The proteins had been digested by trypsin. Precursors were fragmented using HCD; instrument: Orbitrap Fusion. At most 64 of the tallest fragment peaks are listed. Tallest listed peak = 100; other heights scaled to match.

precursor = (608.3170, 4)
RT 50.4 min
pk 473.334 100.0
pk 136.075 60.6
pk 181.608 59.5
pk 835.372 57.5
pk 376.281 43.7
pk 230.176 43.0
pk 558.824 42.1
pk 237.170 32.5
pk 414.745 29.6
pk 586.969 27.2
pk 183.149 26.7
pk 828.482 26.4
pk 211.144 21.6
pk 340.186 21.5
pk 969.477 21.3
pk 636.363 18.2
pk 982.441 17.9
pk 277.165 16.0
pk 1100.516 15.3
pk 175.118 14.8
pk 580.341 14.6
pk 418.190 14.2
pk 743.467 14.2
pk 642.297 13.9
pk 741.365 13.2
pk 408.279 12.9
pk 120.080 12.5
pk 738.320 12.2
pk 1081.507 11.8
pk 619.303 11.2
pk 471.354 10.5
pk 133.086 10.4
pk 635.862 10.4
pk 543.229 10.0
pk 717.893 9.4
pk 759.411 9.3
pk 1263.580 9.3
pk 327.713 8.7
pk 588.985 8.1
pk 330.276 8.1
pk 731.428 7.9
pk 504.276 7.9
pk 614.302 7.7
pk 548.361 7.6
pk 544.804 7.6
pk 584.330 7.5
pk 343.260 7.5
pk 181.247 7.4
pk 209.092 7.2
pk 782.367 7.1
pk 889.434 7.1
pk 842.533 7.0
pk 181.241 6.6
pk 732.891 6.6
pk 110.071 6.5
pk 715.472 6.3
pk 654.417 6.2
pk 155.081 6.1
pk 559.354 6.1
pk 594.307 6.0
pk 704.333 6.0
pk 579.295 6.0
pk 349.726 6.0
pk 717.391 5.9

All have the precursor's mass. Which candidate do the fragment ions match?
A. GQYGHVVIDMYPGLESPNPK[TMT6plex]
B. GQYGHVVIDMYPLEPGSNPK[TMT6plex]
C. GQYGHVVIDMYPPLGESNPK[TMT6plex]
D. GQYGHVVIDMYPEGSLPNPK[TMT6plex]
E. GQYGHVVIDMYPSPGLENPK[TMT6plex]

Selected: B, GQYGHVVIDMYPLEPGSNPK[TMT6plex]. Matched fragment ions of the b and y series: 10 for A, 13 for B, 10 for C, 10 for D and 10 for E.

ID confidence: 0.99
Explained peaks:
y1 +K[TMT6plex]: 376.281
y2 +P: 473.334
y2 2+: 237.170
y5 +GSN: 731.428
y6 +P: 828.482
y6 2+: 414.745
y9 2+ +PLE: 584.330
b5: 543.229
b6 +V: 642.297
b7 +V: 741.365
b9 +ID: 969.477
b10 +M: 1100.516
b11 +Y: 1263.580
a6: 614.302
int. PLE: 340.186
imm(H): 110.071
imm(Y): 136.075